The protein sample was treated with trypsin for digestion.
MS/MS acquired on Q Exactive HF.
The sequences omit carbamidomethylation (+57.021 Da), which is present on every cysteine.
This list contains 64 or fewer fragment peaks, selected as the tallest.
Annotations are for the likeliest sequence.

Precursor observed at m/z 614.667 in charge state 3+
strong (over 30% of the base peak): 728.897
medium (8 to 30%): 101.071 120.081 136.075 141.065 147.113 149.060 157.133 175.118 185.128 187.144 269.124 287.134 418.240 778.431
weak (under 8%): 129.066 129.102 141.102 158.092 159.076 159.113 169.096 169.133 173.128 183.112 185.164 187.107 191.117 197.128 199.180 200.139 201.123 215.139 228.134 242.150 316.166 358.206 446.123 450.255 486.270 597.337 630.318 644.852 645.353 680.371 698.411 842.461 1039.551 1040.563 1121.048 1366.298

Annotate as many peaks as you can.
175.118,y1 +R
418.240,y4 +GSV
630.318,y6 +PD
450.255,y8²⁺ +IR
644.852,y11²⁺ +FLE
680.371,y12²⁺ +A
728.897,y13²⁺ +P
778.431,y14²⁺ +V
842.461,y15²⁺ +Q
159.076,b2 +GT
287.134,b3 +Q
158.092,y1-NH3
141.065,b2-H2O
269.124,b3-H2O
1039.551,b10-NH3
141.102,int(PA-CO)
159.113,int(SV-CO)
169.096,int(PA)
169.133,int(VP-CO)
187.107,int(SV)
197.128,int(VP)
200.139,int(QV-CO)
228.134,int(QV)
316.166,int(PAF)
101.071,imm Q
120.081,imm F
645.353,y11²⁺ 13C

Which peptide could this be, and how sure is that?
{"GTQVPAFLEIRPDGSVR": "confident, 99%"}